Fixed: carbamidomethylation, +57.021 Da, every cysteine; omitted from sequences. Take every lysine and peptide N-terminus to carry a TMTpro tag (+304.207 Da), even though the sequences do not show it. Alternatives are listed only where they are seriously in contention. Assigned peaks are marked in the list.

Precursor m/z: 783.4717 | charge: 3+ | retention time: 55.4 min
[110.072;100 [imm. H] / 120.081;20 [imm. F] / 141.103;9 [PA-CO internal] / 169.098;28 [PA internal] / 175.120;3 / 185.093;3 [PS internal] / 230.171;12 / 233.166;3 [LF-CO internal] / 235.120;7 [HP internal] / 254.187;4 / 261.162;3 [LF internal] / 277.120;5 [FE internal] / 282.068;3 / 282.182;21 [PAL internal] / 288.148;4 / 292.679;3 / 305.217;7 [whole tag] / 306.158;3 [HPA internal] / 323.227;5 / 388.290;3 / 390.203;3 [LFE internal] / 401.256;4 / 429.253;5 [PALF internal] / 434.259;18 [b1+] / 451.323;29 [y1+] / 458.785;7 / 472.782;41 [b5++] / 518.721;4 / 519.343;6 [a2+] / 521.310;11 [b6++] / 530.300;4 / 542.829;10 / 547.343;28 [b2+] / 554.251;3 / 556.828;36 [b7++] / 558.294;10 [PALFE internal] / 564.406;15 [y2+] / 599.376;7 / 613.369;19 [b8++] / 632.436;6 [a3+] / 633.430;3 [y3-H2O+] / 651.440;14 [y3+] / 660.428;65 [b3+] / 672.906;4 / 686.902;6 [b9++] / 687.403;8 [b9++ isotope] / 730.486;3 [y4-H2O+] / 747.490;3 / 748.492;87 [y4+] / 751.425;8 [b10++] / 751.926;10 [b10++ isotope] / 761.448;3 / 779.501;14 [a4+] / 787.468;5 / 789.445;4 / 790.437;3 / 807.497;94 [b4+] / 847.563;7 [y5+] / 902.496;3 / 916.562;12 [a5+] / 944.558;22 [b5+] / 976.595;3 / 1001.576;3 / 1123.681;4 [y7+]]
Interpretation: ELLFHPALFEVPSLK
Assignment confidence: near certain
Modifications: only the fixed ones; Calculated mass: 2347.3801 Da; Precursor mass error: +5.6 ppm; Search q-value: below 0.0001; Protein: Nuclear receptor-binding protein (Nrbp1, Q99J45); Position in protein: 320-334; Protein's organism: Mus musculus; Measured neutral mass: 2347.393 Da

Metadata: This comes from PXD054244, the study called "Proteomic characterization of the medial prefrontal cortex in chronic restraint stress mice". Organism(s): Mus musculus. Protein cleavage by trypsin. Analysis was carried out on Orbitrap Fusion Lumos.